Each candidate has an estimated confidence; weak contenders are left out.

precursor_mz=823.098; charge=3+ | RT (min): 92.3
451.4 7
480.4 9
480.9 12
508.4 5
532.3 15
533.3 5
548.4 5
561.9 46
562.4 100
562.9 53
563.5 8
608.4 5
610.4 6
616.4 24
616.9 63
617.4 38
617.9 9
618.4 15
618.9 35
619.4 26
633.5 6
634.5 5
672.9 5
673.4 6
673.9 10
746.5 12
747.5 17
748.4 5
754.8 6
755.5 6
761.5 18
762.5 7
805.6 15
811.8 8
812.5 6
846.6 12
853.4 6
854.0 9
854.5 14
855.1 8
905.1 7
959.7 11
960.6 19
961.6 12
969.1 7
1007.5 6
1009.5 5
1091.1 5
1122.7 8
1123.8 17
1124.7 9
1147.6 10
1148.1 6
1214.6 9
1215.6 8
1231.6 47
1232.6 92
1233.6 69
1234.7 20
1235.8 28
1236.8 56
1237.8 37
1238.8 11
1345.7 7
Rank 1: [TMTpro]-TNLIVNYLPQN[Deamidated]MTQDELR (prob. 55%); or [TMTpro]-TN[Deamidated]LIVNYLPQNMTQDELR (prob. 25%); or [TMTpro]-TNLIVN[Deamidated]YLPQNMTQDELR (prob. 5%)
Positional isomers that this scan does not fully resolve.
Protein: ELAV-like protein 1 (ELAVL1, Q15717)
Protein positions: 20-37
Taxon: Homo sapiens
Neutral mass: 2466.272 Da
Peak assignments for the first candidate:
y4: 532.3
y6: 761.5
y8: 1007.5
y10: 1232.6
y10^2: 616.9
y11: 1345.7
y11^2: 673.4
y12^2: 754.8
y13^2: 811.8
b3: 633.5
b6: 959.7
b6^2: 480.4
b7: 1122.7
b7^2: 561.9
b8: 1235.8
b12^2: 854.0
b17^2: 1147.6
y10-18: 1214.6
y4+i: 533.3
y6+i: 762.5
y10-18+i: 1215.6
y10+i: 1233.6

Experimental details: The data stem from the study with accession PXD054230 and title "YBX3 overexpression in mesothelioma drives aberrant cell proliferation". Sample source (organism): Homo sapiens. Sample details: material: cultured cells; extract: OOPS interface (RNA-bound proteins); mixed conditions: mesothelioma patient-derived cell lines 7T, 8T, 13T and healthy primary control cells. Enzyme: trypsin. These are CID spectra acquired on Orbitrap Fusion Lumos. Fragment tolerance: 0.5 m/z.